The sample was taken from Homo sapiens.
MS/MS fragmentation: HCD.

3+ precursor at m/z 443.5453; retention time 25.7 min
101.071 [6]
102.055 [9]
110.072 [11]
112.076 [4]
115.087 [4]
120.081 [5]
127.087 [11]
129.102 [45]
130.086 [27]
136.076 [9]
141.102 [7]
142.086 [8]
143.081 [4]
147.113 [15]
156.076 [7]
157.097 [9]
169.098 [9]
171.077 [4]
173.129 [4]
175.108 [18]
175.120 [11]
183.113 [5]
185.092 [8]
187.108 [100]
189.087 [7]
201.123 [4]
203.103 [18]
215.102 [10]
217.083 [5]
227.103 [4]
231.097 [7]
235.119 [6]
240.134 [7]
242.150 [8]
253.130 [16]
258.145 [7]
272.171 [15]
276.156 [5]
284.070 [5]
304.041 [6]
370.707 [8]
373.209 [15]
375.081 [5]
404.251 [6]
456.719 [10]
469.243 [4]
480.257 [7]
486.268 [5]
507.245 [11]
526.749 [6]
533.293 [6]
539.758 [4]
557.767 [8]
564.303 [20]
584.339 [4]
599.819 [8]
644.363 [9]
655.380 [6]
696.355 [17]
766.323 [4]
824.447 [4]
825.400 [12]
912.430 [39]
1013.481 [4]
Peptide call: DVTTSEYEKEK
How sure: 0.99
Other possibilities: none
PTMs: none; Molecular formula: C56H89N13O24; Precursor mass error: -0.2 ppm; Intensity explained: 60%; Residues the ladder does not order: D1-V2
Fragment ions: 102.055 Imm-E, 129.102 y1-18, 130.086 y1-17, 136.076 Imm-Y, 147.113 y1, 171.077 internal TS-18, 173.129 internal VT-28, 175.108 internal TT-28, 183.113 internal VT-18, 185.092 internal TT-18, 187.108 a2, 189.087 internal TS, 201.123 internal VT, 203.103 internal TT, 215.102 b2, 217.083 internal SE, 258.145 y2-18, 276.156 y2, 404.251 y3, 456.719 y7^2, 507.245 y8^2, 533.293 y4, 557.767 y9^2, 696.355 y5, 825.400 y6, 912.430 y7, 1013.481 y8